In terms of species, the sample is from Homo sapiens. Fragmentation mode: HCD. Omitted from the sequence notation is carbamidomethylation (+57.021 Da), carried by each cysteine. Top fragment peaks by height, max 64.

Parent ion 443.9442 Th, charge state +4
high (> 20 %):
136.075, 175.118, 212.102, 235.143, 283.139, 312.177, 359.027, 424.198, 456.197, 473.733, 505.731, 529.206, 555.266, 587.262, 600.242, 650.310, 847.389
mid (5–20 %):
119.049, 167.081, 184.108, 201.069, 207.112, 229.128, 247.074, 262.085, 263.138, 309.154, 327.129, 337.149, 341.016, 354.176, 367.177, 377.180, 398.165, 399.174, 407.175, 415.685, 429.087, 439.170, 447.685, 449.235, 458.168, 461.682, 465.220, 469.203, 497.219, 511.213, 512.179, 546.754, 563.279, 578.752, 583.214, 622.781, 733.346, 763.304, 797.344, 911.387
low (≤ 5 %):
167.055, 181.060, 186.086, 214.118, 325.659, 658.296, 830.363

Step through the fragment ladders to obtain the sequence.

With a charge of 4+, the precursor at m/z 443.9442 amounts to 1771.748 Da as a neutral molecule.

y ions in order from the C-terminus, measured from water plus a proton (19.018):
y1 175.118: +156.100 = R
y2 312.177: +137.059 = H
y3 449.235: +137.058 = H
y4 563.279: +114.044 = N
y5 650.310: +87.031 = S
y6 797.344: +147.034 = M(+15.99)
y7 911.387: +114.043 = N
Last y -> MH+ (whole peptide): 861.37 = residues left unassigned

b series (read from the N-terminus; start 1.007, a proton):
b2 247.074: +246.067 = possibly D + M
b4 458.168: +211.094 = possibly N + P
b5 529.206: +71.038 = A
b6 600.242: +71.036 = A
b7 763.304: +163.062 = Y

Given the precursor mass, the b ion at 763.304 and the y ion at 911.387 break bonds that are 99.07 apart: V

These steps get as far as [246.067 Da][211.094 Da]AAYVNM(ox)SNHHR, leaving the gaps open.

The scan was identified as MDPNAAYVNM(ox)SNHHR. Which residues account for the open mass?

Gap 246.067 -> MD (246.067)
Gap 211.094 -> PN (211.096)
Peptide mass: 1771.752 Da (calculated).

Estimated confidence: firm, 99%
Fragment annotation:
imm. Y 136.075
y1 175.118
int(PN-CO) 184.108
int(NA) 186.086
int(PN) 212.102
int(VN) 214.118
int(YV-CO) 235.143
b2 247.074
int(NM(ox)) 262.085
int(YV) 263.138
int(PNA) 283.139
y2 312.177
y5(2+) 325.659
int(DPN) 327.129
int(PNAA) 354.176
y6-CH4SO(2+) 367.177
int(YVN) 377.180
int(DPNA) 398.165
y6(2+) 399.174
y7-CH4SO(2+) 424.198
y7-NH3(2+) 447.685
y3 449.235
y7(2+) 456.197
b4 458.168
y8-CH4SO(2+) 473.733
y8-NH3(2+) 497.219
y8(2+) 505.731
b5-NH3 512.179
b5 529.206
y9-CH4SO(2+) 555.266
y4 563.279
y9-NH3(2+) 578.752
b6-NH3 583.214
y9(2+) 587.262
b6 600.242
y10(2+) 622.781
y5 650.310
y11(2+) 658.296
y6-CH4SO 733.346
b7 763.304
y6 797.344
y7-CH4SO 847.389
y7 911.387